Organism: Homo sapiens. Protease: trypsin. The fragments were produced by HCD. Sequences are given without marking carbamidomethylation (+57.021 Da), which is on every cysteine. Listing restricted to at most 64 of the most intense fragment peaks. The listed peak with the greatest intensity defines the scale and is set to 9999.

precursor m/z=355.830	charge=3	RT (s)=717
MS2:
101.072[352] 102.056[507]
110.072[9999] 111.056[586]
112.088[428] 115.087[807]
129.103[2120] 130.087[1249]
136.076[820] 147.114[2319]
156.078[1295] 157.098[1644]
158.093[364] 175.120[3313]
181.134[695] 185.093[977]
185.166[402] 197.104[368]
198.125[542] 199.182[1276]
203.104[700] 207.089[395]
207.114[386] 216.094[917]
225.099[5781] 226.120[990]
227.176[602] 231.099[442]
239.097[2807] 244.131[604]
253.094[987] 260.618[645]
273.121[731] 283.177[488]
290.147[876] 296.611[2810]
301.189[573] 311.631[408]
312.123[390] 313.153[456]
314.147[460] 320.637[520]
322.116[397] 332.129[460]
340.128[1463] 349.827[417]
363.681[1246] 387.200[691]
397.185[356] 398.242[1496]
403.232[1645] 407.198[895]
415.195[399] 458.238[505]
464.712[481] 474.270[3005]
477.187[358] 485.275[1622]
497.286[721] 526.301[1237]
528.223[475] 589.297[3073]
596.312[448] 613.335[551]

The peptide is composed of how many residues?
A total of 9 residues.

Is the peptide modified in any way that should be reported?
Yes. What should be reported: deamidation on N2.

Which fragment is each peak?
175.12	y1 +R
290.15	y2 +D
403.23	y3 +L
474.27	y4 +A
589.30	y5 +D
363.68	y6(2+) +H
407.20	y7(2+) +S
464.71	y8(2+) +N(deam)
253.09	b2 +HN(deam)
340.13	b3 +S
477.19	b4 +H
239.10	b4(2+)
296.61	b5(2+) +D
332.13	b6(2+) +A
158.09	y1-NH3
273.12	y2-NH3
322.12	b3-H2O
225.10	a2
349.83	prec-H2O(3+)
110.07	imm(H)
112.09	imm(R-NH3)

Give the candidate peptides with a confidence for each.
HN(deam)SHDALDR
Estimated confidence: 0.99
Competing matches: none found

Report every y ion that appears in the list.
y1, y2, y3, y4, y5, y6, y7 and y8.